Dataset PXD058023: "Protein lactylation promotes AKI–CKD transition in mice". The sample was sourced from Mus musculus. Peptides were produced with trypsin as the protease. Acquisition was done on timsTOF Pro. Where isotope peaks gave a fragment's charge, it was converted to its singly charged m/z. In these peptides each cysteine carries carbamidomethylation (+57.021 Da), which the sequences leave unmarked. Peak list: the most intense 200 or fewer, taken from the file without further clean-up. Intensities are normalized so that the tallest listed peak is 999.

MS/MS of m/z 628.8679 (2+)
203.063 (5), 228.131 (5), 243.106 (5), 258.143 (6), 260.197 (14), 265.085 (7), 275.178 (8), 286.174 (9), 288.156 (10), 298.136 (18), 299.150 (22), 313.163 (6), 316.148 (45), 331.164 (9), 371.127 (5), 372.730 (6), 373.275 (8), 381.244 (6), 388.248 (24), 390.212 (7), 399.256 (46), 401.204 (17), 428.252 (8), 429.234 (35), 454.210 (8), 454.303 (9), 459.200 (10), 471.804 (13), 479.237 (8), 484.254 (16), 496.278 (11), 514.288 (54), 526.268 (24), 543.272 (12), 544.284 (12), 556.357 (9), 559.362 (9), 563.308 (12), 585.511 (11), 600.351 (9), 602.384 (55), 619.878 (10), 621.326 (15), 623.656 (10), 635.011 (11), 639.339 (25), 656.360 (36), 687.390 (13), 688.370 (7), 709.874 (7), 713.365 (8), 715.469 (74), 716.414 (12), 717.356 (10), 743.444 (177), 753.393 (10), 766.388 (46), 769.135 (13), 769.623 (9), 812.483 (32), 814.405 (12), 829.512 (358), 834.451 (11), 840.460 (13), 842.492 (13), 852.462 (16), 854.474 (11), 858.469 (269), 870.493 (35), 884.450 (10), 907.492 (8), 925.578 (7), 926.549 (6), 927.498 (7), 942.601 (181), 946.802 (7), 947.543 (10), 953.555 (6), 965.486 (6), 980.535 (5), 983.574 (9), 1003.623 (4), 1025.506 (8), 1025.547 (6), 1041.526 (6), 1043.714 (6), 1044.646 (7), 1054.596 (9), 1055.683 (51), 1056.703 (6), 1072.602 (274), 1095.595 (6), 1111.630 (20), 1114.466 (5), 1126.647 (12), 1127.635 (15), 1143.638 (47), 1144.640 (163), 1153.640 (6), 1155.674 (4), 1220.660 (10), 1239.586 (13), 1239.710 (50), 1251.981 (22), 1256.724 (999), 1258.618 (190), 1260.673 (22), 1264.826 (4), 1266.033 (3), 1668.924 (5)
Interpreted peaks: 260.197 is y2, 381.244 is b3-H2O, 399.256 is b3, 401.204 is internal-AK[+86.0368]D, 484.254 is internal-PSWI, 496.278 is b4-H2O, 514.288 is b4, 559.362 is y4, 743.444 is y6, 840.460 is y7-H2O, 858.469 is y7, 884.450 is b7, 1054.596 is y8-H2O, 1072.602 is y8, 1143.638 is y9, 1256.724 is p
Best candidate: IAK[+86.0368]DPSWIIK (good, 90%)
Mods: hydroxyisobutyrylation on K3
Formula: C60H97N13O16
Mass error: +2.9 ppm
Matched intensity: 48%
Cleavages seen: 7 of 9
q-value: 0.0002
Taxon: Mus musculus
Neutral mass: 1255.721 Da
Order not fixed by the main ion series: P5-S6, I9-K10